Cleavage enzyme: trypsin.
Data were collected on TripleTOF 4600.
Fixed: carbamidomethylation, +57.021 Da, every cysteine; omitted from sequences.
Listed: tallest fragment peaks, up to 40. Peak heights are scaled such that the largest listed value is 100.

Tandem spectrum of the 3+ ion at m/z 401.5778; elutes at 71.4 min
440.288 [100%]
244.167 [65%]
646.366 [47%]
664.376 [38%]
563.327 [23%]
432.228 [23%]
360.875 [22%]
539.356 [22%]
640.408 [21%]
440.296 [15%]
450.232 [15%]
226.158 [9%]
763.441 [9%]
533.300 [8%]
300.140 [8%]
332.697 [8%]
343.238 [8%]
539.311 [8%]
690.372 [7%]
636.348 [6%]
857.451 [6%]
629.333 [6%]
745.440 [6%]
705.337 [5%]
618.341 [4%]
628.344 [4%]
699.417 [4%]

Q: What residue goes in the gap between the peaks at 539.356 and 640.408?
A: The match is threonine (T): gap 101.052, residue mass 101.048.

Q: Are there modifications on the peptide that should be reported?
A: None.

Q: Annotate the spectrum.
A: y2 = 244.167, y3 = 343.238, y4 = 440.288, y5 = 539.356, y6 = 640.408, b4 = 450.232, b5 = 563.327, b6 = 664.376, b7 = 763.441, y2-H2O = 226.158, b4-H2O = 432.228, b6-H2O = 646.366, b7-H2O = 745.440

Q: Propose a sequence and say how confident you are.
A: KFSSITVPVPK
Chance of being right: 0.99
Other candidates: n/a

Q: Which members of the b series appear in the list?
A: b4, b5, b6 and b7.